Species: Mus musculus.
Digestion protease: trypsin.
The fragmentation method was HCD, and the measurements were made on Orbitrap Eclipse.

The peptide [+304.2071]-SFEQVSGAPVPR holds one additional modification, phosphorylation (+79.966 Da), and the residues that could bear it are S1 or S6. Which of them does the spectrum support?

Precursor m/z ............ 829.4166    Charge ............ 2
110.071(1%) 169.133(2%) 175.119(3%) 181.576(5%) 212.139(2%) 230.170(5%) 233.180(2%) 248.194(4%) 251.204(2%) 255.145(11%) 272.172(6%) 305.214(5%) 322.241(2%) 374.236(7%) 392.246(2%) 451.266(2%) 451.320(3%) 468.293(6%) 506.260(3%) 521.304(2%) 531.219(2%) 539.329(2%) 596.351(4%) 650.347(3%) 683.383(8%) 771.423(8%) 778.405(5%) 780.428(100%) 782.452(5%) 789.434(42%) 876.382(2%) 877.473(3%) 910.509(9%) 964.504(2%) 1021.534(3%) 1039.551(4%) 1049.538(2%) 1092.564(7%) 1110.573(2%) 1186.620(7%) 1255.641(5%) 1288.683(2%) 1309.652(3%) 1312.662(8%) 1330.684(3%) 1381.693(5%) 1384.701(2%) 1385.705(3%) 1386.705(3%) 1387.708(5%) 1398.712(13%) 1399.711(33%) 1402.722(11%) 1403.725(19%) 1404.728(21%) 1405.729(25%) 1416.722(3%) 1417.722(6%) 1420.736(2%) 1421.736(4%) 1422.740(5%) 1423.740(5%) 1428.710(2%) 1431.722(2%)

Localization to S1 is in line with y7 at 683.383, y9 at 910.509 and y11 at 1186.620; localization to S6 is not. Site = S1; peptide = [+304.2071]-S[+79.9663]FEQVSGAPVPR.

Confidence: secure
Fragment annotation: {"175.119": "y1 +R", "272.172": "y2 +P", "468.293": "y4 +PV", "539.329": "y5 +A", "596.351": "y6 +G", "683.383": "y7 +S", "782.452": "y8 +V", "910.509": "y9 +Q", "1039.551": "y10 +E", "1186.620": "y11 +F", "876.382": "b4", "255.145": "y2-NH3", "451.266": "y4-NH3", "521.304": "b2-H3PO4", "650.347": "b3-H3PO4", "778.405": "b4-H3PO4", "877.473": "b5-H3PO4", "964.504": "b6-H3PO4", "1021.534": "b7-H3PO4", "1092.564": "b8-H3PO4", "1288.683": "b10-H3PO4", "780.428": "precursor-H3PO4^2", "305.214": "cleaved tag"}